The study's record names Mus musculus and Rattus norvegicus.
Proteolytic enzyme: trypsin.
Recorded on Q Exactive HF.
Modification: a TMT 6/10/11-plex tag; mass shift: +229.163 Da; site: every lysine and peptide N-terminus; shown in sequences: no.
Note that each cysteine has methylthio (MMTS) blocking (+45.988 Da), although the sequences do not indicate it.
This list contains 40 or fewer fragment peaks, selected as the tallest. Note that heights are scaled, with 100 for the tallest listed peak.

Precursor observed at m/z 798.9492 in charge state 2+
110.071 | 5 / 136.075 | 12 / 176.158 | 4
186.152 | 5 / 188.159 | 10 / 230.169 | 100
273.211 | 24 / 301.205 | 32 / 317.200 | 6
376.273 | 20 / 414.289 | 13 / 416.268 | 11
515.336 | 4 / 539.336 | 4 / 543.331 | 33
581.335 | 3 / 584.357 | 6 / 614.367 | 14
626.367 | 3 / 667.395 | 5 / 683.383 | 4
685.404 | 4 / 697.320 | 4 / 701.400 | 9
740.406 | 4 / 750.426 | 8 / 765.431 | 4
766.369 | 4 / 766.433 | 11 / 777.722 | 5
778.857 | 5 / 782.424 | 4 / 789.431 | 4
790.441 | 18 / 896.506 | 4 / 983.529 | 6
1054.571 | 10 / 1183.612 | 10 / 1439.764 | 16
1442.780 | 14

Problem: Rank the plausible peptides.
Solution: ALQ[+0.9840]ASVGNSYK
Confidence: confident

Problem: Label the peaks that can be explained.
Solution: immonium Y 136.08, whole tag 230.17, a1 273.21, b1 301.21, y1 376.27, b2 414.29, a3 515.34, y2 539.34, b3 543.33, b4 614.37, y3 626.37, b5-18 683.38, b5 701.40, y4 740.41, precursor-17^2+ 790.44, y6 896.51, y7 983.53, y8 1054.57, y9 1183.61

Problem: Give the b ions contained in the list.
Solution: b1, b2, b3, b4 and b5.

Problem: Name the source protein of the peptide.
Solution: Lysosome-associated membrane glycoprotein 1 (Lamp1, P14562, Rattus norvegicus), residues 317 to 327.

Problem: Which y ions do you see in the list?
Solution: y1, y2, y3, y4, y6, y7, y8 and y9.